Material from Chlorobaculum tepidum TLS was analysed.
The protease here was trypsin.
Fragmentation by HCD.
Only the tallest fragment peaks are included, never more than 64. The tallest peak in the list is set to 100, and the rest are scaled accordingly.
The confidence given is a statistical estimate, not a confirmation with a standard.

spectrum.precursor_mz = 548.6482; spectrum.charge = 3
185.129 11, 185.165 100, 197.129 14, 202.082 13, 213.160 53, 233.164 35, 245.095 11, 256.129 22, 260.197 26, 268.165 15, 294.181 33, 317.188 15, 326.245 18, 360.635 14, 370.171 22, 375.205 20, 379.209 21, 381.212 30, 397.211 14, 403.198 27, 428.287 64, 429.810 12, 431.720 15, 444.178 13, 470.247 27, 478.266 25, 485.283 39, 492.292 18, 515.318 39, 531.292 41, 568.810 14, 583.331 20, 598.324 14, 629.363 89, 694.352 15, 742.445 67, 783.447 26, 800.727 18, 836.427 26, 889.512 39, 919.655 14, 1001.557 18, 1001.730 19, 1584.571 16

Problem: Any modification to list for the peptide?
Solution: No, nothing to report.

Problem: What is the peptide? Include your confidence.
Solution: IVLATEQFLNSPALK
Certainty: 0.99

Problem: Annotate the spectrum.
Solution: 185.165 [a2], 629.363 [y6], 742.445 [y7], 428.287 [y4], 213.160 [b2], 515.318 [y5], 889.512 [y8], 260.197 [y2], 256.129 [internal SPA], 370.171 [internal NSPA], 375.205 [internal FLN], 326.245 [b3], 202.082 [internal NS], 185.129 [internal LA]

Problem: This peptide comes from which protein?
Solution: S-adenosylmethionine synthase, archaeal-type (CT0540, Q8KEZ2), residues 173 to 187.

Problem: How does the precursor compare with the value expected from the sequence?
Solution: The error is -4.0 ppm relative to the theoretical m/z of 548.6504.